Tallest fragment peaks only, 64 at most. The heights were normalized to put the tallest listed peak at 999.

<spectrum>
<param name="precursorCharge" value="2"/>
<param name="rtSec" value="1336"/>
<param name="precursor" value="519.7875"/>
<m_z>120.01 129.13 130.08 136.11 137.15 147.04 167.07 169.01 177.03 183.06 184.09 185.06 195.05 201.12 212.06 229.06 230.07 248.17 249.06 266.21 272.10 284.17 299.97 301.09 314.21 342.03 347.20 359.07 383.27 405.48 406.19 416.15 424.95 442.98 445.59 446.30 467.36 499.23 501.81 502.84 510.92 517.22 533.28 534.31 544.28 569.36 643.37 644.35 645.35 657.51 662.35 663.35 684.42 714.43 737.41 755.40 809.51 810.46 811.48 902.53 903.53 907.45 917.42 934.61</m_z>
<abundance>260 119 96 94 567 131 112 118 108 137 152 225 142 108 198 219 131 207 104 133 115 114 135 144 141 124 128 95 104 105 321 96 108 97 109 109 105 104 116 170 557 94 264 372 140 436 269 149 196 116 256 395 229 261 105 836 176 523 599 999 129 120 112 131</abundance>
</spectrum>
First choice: K[+8.0142]FADGEVVR[+10.0083] (prob. 98%)
Mods: a heavy SILAC label on K1 and a heavy SILAC label on R9 | Monoisotopic mass: 1037.5625 Da | Mass error: -1.9 ppm | Share of listed intensity explained: 31% | Bonds covered: 6 of 8 | From protein: Delta(14)-sterol reductase LBR (LBR, Q14739) | Location: 5-13 | Organism: Homo sapiens | Precursor neutral mass: 1037.560 Da | Order taken from the database: G5-E6
Interpreted peaks: immonium F 120.01; y1 185.06; b2-18 or y2-18 266.21; y2 or b2 284.17; y3 383.27; precursor-18^2+ 510.92; y5 569.36; y6 684.42; b7-18 or y7-18 737.41; y7 755.40; y8 902.53; y8 isotope 903.53

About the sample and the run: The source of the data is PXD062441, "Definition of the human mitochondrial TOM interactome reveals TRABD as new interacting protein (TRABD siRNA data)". The material is from Homo sapiens. Conditions of this sample: strain: HEK293 Flp-In T-REx; material: whole cell lysate; medium: SILAC DMEM high glucose with 10% dialyzed FBS; time: 72 h after siRNA transfection; silac mix: TRABD siRNA versus non-targeting siRNA. Digestion: trypsin. Spectra from Orbitrap Ascend, fragmentation method HCD. Fragment tolerance: 0.5 m/z.